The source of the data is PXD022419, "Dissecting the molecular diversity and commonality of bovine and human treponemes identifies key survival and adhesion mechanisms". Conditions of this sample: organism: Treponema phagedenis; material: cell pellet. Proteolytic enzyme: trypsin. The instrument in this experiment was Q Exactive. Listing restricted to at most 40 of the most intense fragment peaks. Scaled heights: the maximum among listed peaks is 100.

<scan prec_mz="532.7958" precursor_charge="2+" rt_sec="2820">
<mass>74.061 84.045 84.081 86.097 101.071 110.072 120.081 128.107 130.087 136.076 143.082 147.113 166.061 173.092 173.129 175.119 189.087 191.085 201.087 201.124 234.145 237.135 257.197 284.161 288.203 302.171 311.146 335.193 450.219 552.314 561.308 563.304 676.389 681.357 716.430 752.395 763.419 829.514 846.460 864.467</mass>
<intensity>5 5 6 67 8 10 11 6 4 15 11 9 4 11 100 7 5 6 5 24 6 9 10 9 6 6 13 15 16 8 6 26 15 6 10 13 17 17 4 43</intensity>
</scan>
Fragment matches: a2 173.129, imm L/I 86.097, y8 864.467, y5 563.304, b2 201.124, y7 763.419, y4 450.219, y3 335.193, y6 676.389, y1 147.113, b3-H2O 284.161, imm K-NH3 84.081, b3 302.171, y2 234.145, internal TS 189.087, imm T 74.061, y1-NH3 130.087, y8-H2O 846.460
Interpretation: SLTSILDTSK - 0.50; SITSILDTSK - 0.50
The I/L forms fit the peaks equally well.
Precursor neutral mass: 1063.577 Da